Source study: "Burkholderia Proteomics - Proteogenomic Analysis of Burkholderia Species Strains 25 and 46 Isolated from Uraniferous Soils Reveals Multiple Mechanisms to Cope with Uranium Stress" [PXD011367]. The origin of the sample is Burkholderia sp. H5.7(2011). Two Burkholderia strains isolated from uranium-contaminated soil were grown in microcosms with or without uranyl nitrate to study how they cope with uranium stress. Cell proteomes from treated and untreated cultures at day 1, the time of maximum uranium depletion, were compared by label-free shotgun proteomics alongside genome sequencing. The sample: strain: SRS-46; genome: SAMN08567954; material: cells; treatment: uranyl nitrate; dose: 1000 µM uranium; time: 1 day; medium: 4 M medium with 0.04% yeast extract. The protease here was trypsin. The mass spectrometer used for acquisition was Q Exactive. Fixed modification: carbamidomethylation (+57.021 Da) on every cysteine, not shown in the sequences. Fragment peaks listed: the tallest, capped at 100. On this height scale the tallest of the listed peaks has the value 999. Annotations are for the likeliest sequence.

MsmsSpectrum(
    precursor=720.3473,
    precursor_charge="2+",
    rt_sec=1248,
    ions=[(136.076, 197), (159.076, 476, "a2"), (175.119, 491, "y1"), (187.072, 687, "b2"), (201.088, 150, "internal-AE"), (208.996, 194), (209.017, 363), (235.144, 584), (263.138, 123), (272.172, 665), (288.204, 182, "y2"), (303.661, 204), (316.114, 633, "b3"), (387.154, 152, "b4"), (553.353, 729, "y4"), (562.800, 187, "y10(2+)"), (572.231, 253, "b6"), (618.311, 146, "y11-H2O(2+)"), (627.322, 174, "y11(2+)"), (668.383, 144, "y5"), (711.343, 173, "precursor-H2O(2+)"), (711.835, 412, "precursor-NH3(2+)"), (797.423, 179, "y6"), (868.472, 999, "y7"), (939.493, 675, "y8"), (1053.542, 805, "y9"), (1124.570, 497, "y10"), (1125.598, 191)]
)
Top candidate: DAEANAAEDHKLR
ID confidence: near certain, 99%
Alternatives: none in contention
Modified residues: none; Elemental formula: C58H94N20O23; Intensity explained: 76%; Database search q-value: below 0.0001; Neutral mass: 1438.680 Da; Order taken from the database: D1-A2, H10-K11